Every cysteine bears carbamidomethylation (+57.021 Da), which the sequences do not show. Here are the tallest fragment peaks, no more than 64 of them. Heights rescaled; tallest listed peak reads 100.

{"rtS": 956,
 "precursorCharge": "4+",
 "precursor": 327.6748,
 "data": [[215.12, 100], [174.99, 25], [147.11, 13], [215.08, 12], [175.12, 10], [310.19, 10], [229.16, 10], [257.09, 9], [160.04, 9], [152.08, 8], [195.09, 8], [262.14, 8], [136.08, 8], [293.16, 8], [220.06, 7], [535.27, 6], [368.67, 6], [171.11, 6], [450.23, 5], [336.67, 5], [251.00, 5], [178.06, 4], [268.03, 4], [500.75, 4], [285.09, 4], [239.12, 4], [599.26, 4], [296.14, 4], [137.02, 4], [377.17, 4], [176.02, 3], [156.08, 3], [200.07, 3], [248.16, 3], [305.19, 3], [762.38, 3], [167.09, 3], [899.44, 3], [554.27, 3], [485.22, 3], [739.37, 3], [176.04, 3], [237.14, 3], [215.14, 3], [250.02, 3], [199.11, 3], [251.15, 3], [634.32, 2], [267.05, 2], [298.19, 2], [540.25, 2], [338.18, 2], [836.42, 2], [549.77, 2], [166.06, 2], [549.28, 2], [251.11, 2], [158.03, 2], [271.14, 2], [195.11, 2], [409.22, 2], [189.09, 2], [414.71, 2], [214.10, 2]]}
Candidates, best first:
1. IPPTHQTRDDK (0.90)
Formula: C55H90N18O19
Calculated mass: 1306.6630 Da
Intensity explained: 12%
Backbone bonds with an ion: 8 of 10
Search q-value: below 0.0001
Protein's organism: Bombyx mori
Precursor neutral mass: 1306.670 Da
Order not fixed by the main ion series: I1-P2, T7-R8
Assignments:
147.11 → y1
189.09 → y3++
262.14 → y2
377.17 → y3
450.23 → y7++
500.75 → y8++
549.28 → y9++
634.32 → y5
762.38 → y6
899.44 → y7

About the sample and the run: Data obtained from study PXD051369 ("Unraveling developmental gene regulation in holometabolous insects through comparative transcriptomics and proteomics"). The sample was prepared from Bombyx mori. Sample details: material: whole animal; time: egg, freshly laid (white); stage: egg. The sample was digested using trypsin. Instrument: Orbitrap Exploris 480, HCD.